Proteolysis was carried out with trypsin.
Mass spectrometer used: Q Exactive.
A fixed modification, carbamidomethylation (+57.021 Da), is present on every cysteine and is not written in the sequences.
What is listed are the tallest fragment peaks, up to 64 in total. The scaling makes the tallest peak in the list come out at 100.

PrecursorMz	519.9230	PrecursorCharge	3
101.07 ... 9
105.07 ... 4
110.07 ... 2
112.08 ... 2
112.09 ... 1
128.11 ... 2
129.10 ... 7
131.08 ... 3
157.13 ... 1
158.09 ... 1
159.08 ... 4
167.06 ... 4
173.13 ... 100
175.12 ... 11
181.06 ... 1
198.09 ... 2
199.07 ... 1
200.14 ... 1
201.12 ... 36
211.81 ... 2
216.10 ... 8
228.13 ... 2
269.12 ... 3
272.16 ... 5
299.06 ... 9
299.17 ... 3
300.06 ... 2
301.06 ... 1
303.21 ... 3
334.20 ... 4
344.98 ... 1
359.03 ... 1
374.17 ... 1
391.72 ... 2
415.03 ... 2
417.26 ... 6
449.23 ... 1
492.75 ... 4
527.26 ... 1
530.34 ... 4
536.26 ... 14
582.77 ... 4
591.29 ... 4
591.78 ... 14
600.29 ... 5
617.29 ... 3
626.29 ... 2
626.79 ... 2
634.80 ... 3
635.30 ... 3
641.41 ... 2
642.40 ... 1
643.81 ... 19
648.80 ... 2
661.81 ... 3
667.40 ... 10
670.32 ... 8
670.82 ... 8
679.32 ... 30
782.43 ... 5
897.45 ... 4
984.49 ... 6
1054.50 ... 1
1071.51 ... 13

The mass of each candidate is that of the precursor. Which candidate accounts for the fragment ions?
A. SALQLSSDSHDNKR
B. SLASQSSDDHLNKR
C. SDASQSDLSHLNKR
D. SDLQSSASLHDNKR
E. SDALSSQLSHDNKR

B. Match counts for b and y ions: 6 for A, 19 for B, 6 for C, 5 for D and 3 for E.

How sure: 0.99
Assigned peaks: 101.07 (immonium Q) | 110.07 (immonium H) | 112.09 (immonium R-17) | 131.08 (AS-28 internal) | 158.09 (y1-17) | 159.08 (AS internal) | 173.13 (a2) | 175.12 (y1) | 198.09 (SQ-18 internal) | 200.14 (LN-28 internal) | 201.12 (b2) | 216.10 (SQ internal) | 228.13 (LN internal) | 272.16 (b3) | 303.21 (y2) | 334.20 (y5^2+) | 374.17 (ASQS internal) | 391.72 (y6^2+) | 417.26 (y3) | 449.23 (y7^2+) | 492.75 (y8^2+) | 527.26 (y9-18^2+) | 530.34 (y4) | 536.26 (y9^2+) | 591.29 (y10-18^2+) | 591.78 (y10-17^2+) | 600.29 (y10^2+) | 634.80 (y11-18^2+) | 635.30 (y11-17^2+) | 643.81 (y11^2+) | 667.40 (y5) | 670.32 (y12-18^2+) | 670.82 (y12-17^2+) | 679.32 (y12^2+) | 782.43 (y6) | 897.45 (y7) | 984.49 (y8) | 1071.51 (y9)